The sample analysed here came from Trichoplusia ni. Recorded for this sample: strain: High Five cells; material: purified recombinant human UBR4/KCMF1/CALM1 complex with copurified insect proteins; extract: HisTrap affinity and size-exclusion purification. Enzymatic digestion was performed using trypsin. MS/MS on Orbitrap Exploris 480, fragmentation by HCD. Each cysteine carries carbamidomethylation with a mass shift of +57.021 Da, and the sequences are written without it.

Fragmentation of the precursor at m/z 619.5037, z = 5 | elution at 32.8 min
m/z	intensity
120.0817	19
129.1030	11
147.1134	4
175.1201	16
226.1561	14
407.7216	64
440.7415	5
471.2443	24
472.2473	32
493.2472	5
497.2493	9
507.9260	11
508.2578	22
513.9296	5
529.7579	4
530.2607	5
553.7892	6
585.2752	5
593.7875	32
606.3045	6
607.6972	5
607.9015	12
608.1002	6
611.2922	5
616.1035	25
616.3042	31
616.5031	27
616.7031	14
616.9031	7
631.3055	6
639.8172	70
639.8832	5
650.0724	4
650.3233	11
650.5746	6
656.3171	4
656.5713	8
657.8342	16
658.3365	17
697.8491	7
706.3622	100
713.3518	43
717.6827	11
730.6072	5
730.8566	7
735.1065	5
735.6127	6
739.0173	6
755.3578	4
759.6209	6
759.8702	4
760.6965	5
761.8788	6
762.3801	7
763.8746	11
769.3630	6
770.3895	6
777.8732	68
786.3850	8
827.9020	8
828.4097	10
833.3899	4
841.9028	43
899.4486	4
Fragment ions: 706.3622 (y11^2+), 639.8172 (b11^2+), 777.8732 (b13^2+), 407.7216 (y6^2+), 841.9028 (b14^2+), 713.3518 (b12^2+), 593.7875 (y9^2+), 616.3042 (parent-NH3^5+ isotope), 616.5031 (parent-NH3^5+ 2nd isotope), 616.1035 (parent-NH3^5+), 471.2443 (y11^3+), 120.0817 (imm(F)), 658.3365 (y10^2+ isotope), 657.8342 (y10^2+), 175.1201 (y1), 616.7031 (parent-NH3^5+ 3rd isotope), 226.1561 (PK internal), 717.6827 (b18^3+), 828.4097 (y20^3+), 497.2493 (b4), 762.3801 (y12-NH3^2+ isotope), 697.8491 (y11-NH3^2+), 631.3055 (b11-NH3^2+), 761.8788 (y12-NH3^2+), 770.3895 (y12^2+), 769.3630 (b13-NH3^2+), 553.7892 (b9^2+), 760.6965 (b19^3+), 585.2752 (y9-NH3^2+), 530.2607 (y8^2+ isotope), 611.2922 (b5), 440.7415 (b7^2+), 513.9296 (y12^3+), 529.7579 (y8^2+), 833.3899 (b14-NH3^2+), 899.4486 (y14-H2O^2+)
Shortlist: {"RPQDNLRPEGDFEQPKQDEWRPAER": "99%"}
Modified residues: none; Elemental formula: C132H201N43O44; Monoisotopic mass: 3092.4813 Da; Matched intensity: 76%; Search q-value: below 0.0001; Protein match: Titin isoform X1 (LOC113495447, A0A7E5VNR1); Protein's organism: Trichoplusia ni; Measured neutral mass: 3092.482 Da; Stretches of unproven order: R1-D4, L6-R7, P8-E9, G10-D11, W20-E24